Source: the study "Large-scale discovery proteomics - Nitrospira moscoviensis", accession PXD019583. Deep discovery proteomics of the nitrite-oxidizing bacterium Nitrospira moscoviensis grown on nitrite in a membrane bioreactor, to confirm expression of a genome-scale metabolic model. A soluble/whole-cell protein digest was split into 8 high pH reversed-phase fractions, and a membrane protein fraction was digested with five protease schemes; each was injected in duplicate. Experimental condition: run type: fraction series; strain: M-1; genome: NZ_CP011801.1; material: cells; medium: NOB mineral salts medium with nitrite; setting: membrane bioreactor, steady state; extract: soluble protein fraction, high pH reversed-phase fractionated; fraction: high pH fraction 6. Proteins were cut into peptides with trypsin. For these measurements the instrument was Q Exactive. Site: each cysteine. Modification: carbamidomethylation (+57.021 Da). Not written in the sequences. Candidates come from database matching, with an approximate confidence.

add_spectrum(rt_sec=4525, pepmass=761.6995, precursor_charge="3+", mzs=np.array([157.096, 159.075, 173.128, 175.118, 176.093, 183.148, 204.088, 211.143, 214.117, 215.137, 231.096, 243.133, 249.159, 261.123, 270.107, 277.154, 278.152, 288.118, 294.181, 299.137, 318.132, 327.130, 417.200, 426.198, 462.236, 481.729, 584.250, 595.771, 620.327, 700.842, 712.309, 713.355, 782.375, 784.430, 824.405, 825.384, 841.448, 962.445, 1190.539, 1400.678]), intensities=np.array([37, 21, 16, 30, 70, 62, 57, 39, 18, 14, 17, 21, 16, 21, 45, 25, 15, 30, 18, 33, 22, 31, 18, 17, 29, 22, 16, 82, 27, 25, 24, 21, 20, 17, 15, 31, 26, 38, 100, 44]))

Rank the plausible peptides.
GVGTEIYYPLPMHLQNCYK, 99%

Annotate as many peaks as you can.
157.096 b2+; 214.117 b3+; 270.107 int(GTE-H2O); 288.118 int(GTE); 426.198 b5-H2O+; 481.729 y7++; 584.250 y4+; 595.771 y9++; 700.842 y11++; 712.309 y5+; 782.375 y12++; 825.384 y6+; 962.445 y7+; 1190.539 y9+; 1400.678 y11+